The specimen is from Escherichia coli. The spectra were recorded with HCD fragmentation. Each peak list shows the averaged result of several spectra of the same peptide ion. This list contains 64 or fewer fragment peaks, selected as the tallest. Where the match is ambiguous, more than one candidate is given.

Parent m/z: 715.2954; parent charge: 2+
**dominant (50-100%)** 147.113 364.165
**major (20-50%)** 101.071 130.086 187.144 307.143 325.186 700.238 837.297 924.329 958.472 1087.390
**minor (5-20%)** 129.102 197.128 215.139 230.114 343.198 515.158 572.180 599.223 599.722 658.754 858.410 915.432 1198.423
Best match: LTQYSHGAGC[Trioxidation]GC[Carbamidomethyl]K
Probability correct: 0.99
Competing matches: nothing close
PTMs: trioxidation on C10 and carbamidomethylation on C12
Elemental formula: C56H88N18O22S2
Calculated mass: 1428.5762 Da
Intensity explained: 94%
From protein: Selenide, water dikinase (selD, P16456)
Organism: Escherichia coli
Stretches of unproven order: G7-A8
Peak labels: 364.165 (y3) | 147.113 (y1) | 307.143 (y2) | 101.071 (imm Q) | 924.329 (y9) | 1087.390 (y10) | 700.238 (y7) | 325.186 (b3-H2O) | 837.297 (y8) | 130.086 (y1-NH3) | 187.144 (a2) | 129.102 (y1-H2O) | 515.158 (y4) | 915.432 (b9) | 572.180 (y5) | 197.128 (b2-H2O) | 1198.423 (y11-NH3) | 658.754 (y12^2) | 215.139 (b2) | 230.114 (int TQ) | 343.198 (b3) | 858.410 (b8) | 599.223 (y11-H2O^2)